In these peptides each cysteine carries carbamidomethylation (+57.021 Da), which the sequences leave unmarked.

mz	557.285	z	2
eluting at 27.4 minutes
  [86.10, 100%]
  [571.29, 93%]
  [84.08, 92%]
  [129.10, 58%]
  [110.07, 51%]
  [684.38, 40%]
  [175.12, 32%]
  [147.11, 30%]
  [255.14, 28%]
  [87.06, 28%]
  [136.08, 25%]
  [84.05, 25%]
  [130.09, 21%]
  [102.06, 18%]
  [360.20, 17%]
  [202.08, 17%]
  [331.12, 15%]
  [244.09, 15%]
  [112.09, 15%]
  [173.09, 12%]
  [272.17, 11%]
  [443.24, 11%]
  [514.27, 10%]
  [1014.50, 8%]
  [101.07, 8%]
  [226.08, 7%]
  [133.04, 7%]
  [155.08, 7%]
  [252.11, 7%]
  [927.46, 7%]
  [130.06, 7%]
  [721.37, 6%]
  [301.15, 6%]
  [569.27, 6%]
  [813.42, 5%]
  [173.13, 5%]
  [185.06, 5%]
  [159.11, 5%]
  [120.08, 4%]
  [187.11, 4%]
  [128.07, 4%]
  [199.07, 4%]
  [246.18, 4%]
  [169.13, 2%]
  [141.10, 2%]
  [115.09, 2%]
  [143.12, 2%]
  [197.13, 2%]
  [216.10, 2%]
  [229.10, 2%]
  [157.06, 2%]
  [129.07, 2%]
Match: VSNELGAGNPR
Match confidence: firm, 99%
Lower-ranked matches: none close
PTMs: none
Formula: C45H76N16O17
Calculated monoisotopic mass: 1112.5574 Da
Bonds covered: 9 of 10
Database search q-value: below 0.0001
Residues the ladder does not order: G8-N9
What each peak is:
- 84.05: Imm-E-H2O
- 86.10: Imm-L/I
- 87.06: Imm-N
- 101.07: int GA-CO
- 102.06: Imm-E
- 112.09: Imm-R-NH3
- 129.07: int GA
- 159.11: a2
- 175.12: y1
- 187.11: b2
- 202.08: int SN
- 216.10: int NE-CO
- 226.08: int NE-H2O
- 244.09: int NE
- 255.14: y2-NH3
- 272.17: y2
- 301.15: b3
- 331.12: int SNE
- 443.24: y4
- 514.27: y5
- 571.29: y6
- 684.38: y7
- 813.42: y8
- 927.46: y9
- 1014.50: y10

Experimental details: Species: Arabidopsis thaliana. Sample conditions: strain: Col-0; material: roots; treatment: naphthyl acetic acid; dose: 5 µM; time: 3 days after treatment (17 days growth); medium: 0.3x Murashige and Skoog, 1% sucrose, liquid; extract: anti-GFP co-immunoprecipitation of crosslinked microsomes. Enzyme: trypsin. Run on Q Exactive.